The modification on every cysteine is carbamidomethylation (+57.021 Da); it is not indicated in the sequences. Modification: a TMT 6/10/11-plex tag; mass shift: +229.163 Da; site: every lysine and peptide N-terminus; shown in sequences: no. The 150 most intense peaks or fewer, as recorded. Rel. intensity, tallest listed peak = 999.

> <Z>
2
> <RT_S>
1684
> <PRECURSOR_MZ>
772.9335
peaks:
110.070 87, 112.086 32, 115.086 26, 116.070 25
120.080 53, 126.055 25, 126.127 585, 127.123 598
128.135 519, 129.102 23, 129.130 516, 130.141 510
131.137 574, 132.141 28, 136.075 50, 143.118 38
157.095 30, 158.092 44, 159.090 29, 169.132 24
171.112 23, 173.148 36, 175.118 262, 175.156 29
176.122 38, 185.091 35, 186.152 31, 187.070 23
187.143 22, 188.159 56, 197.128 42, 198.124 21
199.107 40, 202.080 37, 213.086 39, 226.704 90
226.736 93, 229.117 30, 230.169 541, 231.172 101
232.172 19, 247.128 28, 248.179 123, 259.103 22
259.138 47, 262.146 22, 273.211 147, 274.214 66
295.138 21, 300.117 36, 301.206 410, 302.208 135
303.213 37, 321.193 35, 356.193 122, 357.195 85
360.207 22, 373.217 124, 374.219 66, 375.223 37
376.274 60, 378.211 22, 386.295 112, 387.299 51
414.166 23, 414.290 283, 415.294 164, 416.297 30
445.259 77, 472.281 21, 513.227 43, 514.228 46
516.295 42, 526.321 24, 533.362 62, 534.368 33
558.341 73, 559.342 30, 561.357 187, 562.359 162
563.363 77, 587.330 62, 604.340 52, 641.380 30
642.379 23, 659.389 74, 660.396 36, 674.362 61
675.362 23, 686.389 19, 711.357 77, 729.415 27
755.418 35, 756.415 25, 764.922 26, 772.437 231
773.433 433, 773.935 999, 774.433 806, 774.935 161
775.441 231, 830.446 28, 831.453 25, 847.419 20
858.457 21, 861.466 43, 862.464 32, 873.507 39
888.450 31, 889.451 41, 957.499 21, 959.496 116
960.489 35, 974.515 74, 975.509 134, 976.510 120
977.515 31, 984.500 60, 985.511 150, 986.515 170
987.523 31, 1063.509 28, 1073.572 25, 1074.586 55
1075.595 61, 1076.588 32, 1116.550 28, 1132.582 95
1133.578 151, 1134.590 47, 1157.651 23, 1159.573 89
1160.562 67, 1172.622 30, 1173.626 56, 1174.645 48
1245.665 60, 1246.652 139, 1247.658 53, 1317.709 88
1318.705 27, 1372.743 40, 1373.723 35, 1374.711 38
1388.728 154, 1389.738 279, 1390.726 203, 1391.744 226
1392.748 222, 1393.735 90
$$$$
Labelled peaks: 175.118 (y1 +R), 373.217 (y3 +PT), 472.281 (y4 +V), 984.500 (y9), 301.206 (b1 +A), 414.290 (b2 +I), 561.357 (b3 +F), 974.515 (b7), 1073.572 (b8 +V), 158.092 (y1-NH3), 259.138 (y2-NH3), 356.193 (y3-NH3), 755.418 (b5-H2O), 273.211 (a1), 386.295 (a2), 533.362 (a3), 300.117 (internal PDS), 414.166 (internal PDSN), 513.227 (internal PDSNV), 112.086 (Imm-R-NH3), 120.080 (Imm-F), 230.169 (whole tag), 126.127 (reporter), 127.123 (reporter), 128.135 (reporter), 129.130 (reporter), 130.141 (reporter), 131.137 (reporter), 132.141 (reporter isotope), 176.122 (y1 isotope), 231.172 (whole tag isotope), 232.172 (whole tag 2nd isotope), 274.214 (a1 isotope), 302.208 (b1 isotope), 303.213 (b1 2nd isotope), 374.219 (y3 isotope), 375.223 (y3 2nd isotope), 387.299 (a2 isotope), 415.294 (b2 isotope), 416.297 (b2 2nd isotope), 534.368 (a3 isotope), 756.415 (b5-H2O isotope)
Shortlist:
#1 AIFPDSNVVPTR | 0.99
Modifications: only the fixed ones
Chemical formula: C67[13C]4H114N17[15N]O20
Calculated mass: 1543.8561 Da
Bonds covered: 7 of 11
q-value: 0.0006
Neutral mass: 1543.852 Da
Stretches of unproven order: P4-N7, P10-T11

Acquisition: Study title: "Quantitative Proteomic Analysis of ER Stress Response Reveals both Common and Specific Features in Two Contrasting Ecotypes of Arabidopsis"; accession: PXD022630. The sample was taken from Arabidopsis thaliana. Recorded for this sample: material: whole seedlings. Cleaved with trypsin. Acquisition: HCD on Q Exactive.